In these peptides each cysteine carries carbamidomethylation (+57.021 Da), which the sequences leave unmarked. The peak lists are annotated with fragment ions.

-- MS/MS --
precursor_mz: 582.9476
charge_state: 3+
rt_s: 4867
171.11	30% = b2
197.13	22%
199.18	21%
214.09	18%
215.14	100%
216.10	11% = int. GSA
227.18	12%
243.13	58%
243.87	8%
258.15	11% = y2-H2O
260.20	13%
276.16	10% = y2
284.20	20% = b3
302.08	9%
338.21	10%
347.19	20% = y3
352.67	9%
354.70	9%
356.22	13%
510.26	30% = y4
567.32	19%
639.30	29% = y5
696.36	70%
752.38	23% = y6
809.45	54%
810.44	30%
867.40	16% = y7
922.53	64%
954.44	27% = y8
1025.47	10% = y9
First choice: AVIFM(+15.99)GSASDLEYAEK
Conf.: 99%
Lower-ranked matches: nothing close
Modifications: oxidation on M5 | Chemical formula: C77H119N17O27S | Theoretical neutral mass: 1745.8182 Da | Mass error: +1.6 ppm | Intensity explained: 31% | Organism: Hypsibius exemplaris

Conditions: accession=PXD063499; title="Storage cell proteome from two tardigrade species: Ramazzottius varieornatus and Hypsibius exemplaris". The study covers Ramazzottius varieornatus and Hypsibius exemplaris. Two tardigrade species with different desiccation tolerance were compared by proteomics of their isolated storage cells, aiming to identify protein differences that could explain the tolerance disparity. Storage cells were isolated from starved adult animals of each species. Sample conditions: material: storage cells; treatment: starved 48 h. Digestion protease: trypsin. Spectra were recorded on Orbitrap Exploris 480 using HCD fragmentation.